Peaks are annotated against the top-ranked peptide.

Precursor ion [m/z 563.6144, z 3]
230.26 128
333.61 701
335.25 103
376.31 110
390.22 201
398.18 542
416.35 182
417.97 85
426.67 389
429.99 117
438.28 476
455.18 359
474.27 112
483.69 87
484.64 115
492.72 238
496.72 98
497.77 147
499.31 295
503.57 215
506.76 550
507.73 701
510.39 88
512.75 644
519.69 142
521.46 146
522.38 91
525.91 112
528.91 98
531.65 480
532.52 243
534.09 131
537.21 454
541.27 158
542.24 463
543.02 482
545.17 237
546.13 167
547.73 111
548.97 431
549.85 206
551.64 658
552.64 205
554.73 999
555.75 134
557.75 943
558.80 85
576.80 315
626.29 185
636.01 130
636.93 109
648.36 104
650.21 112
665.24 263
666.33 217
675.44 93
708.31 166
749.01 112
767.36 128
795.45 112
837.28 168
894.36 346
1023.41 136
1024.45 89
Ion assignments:
333.61 → b4++ or y5++
390.22 → y3
398.18 → b5++
426.67 → b6++
438.28 → b2
455.18 → b7++
537.21 → y4
557.75 → precursor-H2O+++
576.80 → b9++
626.29 → y11++
648.36 → b4-H2O or y5-NH3
650.21 → b10++
665.24 → y5
749.01 → b12-H2O++
767.36 → a5
795.45 → b5
837.28 → y7
894.36 → y8
1023.41 → y9
Interpretation: [+229.1629]-AHLDEGGDQFTNR
Confidence: 99%
PTMs: a TMT 6/10/11-plex tag on the N-terminus
Calculated monoisotopic mass: 1687.8117 Da
Matched intensity: 36%
Measured neutral mass: 1687.821 Da

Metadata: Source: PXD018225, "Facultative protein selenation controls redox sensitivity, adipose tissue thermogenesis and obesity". Sample organism: Mus musculus. Digested with trypsin. Note that the data were acquired on LTQ Orbitrap Velos with CID fragmentation. Fragments were measured at unit resolution, so match them within 0.5 m/z.